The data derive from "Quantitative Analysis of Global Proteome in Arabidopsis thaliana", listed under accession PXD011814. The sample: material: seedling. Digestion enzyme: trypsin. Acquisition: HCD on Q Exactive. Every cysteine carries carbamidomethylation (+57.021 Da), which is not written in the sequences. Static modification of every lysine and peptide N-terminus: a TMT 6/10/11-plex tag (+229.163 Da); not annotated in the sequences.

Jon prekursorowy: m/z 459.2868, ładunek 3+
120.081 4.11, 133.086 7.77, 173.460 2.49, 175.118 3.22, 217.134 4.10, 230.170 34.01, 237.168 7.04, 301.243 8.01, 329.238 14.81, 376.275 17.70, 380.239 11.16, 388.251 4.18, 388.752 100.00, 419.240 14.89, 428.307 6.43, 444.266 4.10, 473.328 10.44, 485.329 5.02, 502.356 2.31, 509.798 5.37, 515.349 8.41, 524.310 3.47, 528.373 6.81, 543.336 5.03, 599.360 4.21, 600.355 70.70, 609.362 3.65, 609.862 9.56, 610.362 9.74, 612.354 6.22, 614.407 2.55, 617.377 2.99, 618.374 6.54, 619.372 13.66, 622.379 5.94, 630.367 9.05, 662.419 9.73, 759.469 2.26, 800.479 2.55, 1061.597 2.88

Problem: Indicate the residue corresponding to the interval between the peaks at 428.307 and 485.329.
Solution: The gap is 57.022, which matches glycine (G), residue mass 57.021.

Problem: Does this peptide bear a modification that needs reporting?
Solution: None to report.

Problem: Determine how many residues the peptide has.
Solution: 8 residues.

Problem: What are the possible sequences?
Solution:
- VVGDPFRK, firm, 99%

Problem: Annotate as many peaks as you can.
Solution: y(1) at 376.275; y(4)(2+) at 388.752; y(7)(2+) at 524.310; b(1) at 329.238; b(2) at 428.307; b(3) at 485.329; b(4) at 600.355; y(2)-NH3 at 515.349; y(3)-NH3 at 662.419; y(4)-NH3 at 759.469; y(4)-NH3(2+) at 380.239; a(1) at 301.243; imm. F at 120.081; whole tag at 230.170